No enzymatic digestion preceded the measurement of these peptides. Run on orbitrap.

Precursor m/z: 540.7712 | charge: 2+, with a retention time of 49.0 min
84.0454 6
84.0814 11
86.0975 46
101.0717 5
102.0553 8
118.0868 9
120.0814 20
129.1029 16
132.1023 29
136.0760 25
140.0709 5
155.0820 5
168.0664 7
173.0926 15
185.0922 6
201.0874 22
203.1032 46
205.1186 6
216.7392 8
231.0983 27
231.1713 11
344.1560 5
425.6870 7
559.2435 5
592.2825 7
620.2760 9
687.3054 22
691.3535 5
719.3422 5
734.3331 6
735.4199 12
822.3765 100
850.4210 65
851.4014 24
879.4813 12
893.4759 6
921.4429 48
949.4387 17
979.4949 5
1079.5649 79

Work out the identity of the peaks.
132.1023: y1 +I
231.1713: y2 +V
735.4199: y6
979.4949: y8 +ED
231.0983: b2 +TE
559.2435: b5 +DGR
687.3054: b6 +Q
344.1560: b6^2
425.6870: b7^2 +Y
949.4387: b8 +V
203.1032: a2
921.4429: a8
84.0454: Imm-E-H2O
86.0975: Imm-L/I
101.0717: Imm-Q
102.0553: Imm-E
136.0760: Imm-Y

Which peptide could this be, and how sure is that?
TEDGRQYVI
Assignment confidence: confident

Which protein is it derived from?
Serine/threonine-protein kinase Nek1 (NEK1, Q96PY6), residues 24 to 32.